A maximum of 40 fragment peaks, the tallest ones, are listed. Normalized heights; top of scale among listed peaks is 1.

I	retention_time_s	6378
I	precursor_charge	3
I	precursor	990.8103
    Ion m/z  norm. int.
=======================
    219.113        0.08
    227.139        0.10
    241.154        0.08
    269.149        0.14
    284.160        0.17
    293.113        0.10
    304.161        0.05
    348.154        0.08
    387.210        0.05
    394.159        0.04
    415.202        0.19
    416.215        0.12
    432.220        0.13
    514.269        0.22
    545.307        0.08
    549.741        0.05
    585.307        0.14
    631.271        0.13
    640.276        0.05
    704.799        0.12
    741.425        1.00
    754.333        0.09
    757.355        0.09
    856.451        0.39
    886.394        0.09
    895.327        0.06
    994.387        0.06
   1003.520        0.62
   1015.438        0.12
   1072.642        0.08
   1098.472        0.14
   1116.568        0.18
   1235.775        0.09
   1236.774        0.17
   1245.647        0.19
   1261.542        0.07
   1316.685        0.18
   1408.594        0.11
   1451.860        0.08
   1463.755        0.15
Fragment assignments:
- y2, 304.161
- y3, 432.220
- y4, 545.307
- y6, 741.425
- y7, 856.451
- y8, 1003.520
- y10, 1245.647
- y11, 1316.685
- y12, 1463.755
- b2, 227.139
- b3, 284.160
- b4, 415.202
- b5, 514.269
- b6, 585.307
- b8, 757.355
- b9, 886.394
- b10, 1015.438
- b13, 1408.594
- b11-H2O, 1098.472
- b12-H2O, 1261.542
- int. FA, 219.113
- int. YE, 293.113
- int. FAE, 348.154
- int. ETY, 394.159
Candidate peptides:
1) (+26.02)-TVGMVAGDEETYEVFAELFDPVIQER, probability 0.85
Theoretical neutral mass: 2969.4005 Da
Matched intensity: 75%
Backbone bonds with an ion: 18 of 25
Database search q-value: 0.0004
Protein: Creatine kinase U-type, mitochondrial (Ckmt1, P30275)
Residues: 105-130
Taxon: Mus musculus

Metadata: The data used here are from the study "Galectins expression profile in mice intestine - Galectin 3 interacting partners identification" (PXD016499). The sample was taken from Mus musculus. Experimental condition: strain: C57BL/6; material: jejunum enterocytes. Digestion enzyme: trypsin. Acquired with HCD fragmentation.